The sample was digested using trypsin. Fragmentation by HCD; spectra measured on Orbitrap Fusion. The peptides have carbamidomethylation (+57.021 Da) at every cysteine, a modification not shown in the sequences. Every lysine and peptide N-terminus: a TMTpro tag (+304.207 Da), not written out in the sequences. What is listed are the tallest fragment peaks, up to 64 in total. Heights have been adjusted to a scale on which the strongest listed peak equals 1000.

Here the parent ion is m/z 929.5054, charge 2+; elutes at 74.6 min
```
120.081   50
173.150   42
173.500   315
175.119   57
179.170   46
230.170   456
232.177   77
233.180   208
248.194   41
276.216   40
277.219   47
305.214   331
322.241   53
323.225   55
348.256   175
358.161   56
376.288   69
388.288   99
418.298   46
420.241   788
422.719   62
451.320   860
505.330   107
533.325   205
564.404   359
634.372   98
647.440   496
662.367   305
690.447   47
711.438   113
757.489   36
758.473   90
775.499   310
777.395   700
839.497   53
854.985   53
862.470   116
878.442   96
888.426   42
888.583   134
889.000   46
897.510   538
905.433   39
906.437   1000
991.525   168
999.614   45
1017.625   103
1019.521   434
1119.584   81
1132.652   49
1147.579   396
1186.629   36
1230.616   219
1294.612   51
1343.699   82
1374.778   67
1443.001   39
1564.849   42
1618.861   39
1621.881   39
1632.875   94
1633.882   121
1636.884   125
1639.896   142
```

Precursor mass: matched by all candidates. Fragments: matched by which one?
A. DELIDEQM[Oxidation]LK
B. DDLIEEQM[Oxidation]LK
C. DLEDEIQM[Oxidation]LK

C = DLEDEIQM[Oxidation]LK. The b and y ion matches total 9 for A, 9 for B and 12 for C.

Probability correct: 0.99
Peak labels: 305.21 tag ion, 358.16 internal LED, 420.24 b(1), 451.32 y(1), 505.33 a(2), 533.33 b(2), 564.40 y(2), 634.37 a(3), 647.44 y(3)-CH4SO, 662.37 b(3), 711.44 y(3), 775.50 y(4)-CH4SO, 777.40 b(4), 839.50 y(4), 878.44 a(5), 888.43 b(5)-H2O, 888.58 y(5)-CH4SO, 897.51 precursor-CH4SO²⁺, 906.44 b(5), 991.53 a(6), 1017.63 y(6)-CH4SO, 1019.52 b(6), 1119.58 a(7), 1132.65 y(7)-CH4SO, 1147.58 b(7), 1230.62 b(8)-CH4SO, 1294.61 b(8), 1343.70 b(9)-CH4SO, 1374.78 y(9)-CH4SO